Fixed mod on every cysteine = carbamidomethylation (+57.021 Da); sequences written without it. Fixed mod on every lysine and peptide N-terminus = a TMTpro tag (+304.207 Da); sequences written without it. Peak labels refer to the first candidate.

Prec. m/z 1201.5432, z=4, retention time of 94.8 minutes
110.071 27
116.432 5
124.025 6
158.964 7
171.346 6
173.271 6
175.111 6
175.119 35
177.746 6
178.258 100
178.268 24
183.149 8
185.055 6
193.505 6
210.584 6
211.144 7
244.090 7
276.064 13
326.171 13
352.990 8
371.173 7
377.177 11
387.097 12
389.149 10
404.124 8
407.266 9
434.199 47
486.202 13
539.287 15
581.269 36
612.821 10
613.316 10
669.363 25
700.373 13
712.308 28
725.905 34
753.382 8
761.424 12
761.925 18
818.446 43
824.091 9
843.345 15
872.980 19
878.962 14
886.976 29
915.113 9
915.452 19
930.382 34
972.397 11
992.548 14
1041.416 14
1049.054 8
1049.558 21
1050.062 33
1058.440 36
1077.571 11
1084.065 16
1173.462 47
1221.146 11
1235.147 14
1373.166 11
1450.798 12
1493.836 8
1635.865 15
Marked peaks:
y1	175.119
y3	377.177
y4	434.199
y5	581.269
y6	712.308
y7	843.345
y8	930.382
y9	1058.440
y10	1173.462
b7	1077.571
b7 2+	539.287
b8 2+	612.821
b9 2+	669.363
b10	1450.798
b10 2+	725.905
b11 2+	761.424
b12	1635.865
b12 2+	818.446
b13 2+	886.976
b16 2+	1049.558
b17 3+	753.382
b21 3+	915.113
y9-NH3	1041.416
internal-PL-CO	183.149
internal-PL	211.144
internal-DQ	244.090
internal-DC	276.064
internal-PLD	326.171
internal-CPI	371.173
internal-LDC	389.149
internal-CDQ	404.124
internal-PLDC	486.202
H immonium	110.071
b11 2+ isotope	761.925
b21 3+ isotope	915.452
b16 2+ isotope	1050.062
Top candidate: AREGVMEFLLANHPLDCPICDQGGECDLQDQSMMFGSDR (very strong, 99%)
Modified residues: only the fixed ones
Precursor error: +3.1 ppm
Matched intensity: 66%
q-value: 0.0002
Source protein: NADH-ubiquinone oxidoreductase 75 kDa subunit, mitochondrial (Ndufs1, Q91VD9)
Location: 112-150
Precursor neutral mass: 4802.144 Da
Residues the ladder does not order: A1-E7, P14-D16, P18-D21, Q22-Q29, S37-D38

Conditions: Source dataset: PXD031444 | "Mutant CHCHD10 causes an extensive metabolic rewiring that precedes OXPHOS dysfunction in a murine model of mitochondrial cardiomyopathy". The origin of the sample is Mus musculus. Experimental condition: material: heart. The digest was prepared with trypsin. Run on Orbitrap Fusion Lumos, fragmented with HCD.